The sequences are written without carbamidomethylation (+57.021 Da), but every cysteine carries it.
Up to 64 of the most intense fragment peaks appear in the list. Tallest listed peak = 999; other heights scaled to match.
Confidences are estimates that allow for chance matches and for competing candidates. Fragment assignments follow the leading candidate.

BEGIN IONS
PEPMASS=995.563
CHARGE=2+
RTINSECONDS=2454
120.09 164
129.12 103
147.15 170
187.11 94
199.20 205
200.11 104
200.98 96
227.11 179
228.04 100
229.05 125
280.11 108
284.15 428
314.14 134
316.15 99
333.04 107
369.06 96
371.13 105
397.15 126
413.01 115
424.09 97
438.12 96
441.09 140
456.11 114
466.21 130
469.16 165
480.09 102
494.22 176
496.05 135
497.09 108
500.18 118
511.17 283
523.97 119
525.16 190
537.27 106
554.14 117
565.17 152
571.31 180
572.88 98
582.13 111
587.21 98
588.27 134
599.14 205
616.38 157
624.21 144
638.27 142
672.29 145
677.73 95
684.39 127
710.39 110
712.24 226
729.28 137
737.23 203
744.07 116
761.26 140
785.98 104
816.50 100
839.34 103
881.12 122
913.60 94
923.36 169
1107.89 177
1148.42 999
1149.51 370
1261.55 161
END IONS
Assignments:
mz,ion
624.21,y5
737.23,y6
923.36,y7
1148.42,y9
1261.55,y10
227.11,b2
284.15,b3
582.13,b6
729.28,b7
494.22,b5-NH3
565.17,b6-NH3
712.24,b7-NH3
397.15,b4 or y3
511.17,y4 or b5
120.09,imm F
1149.51,y9 M+1
Leading candidate: LLGLNAFLPQWLINSYK
Confidence: 99%
Modifications: none
Chemical formula: C97H148N22O23
Calculated monoisotopic mass: 1989.1088 Da
Explained intensity: 40%
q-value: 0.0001
Species: Drosophila melanogaster

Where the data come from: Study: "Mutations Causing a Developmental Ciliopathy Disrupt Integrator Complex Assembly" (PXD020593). Species in the dataset: Drosophila melanogaster and Homo sapiens. Sample conditions: strain: S2. The digest was prepared with trypsin. Instrument for these spectra: Orbitrap Fusion. MS2 resolution: low (0.5 m/z tolerance).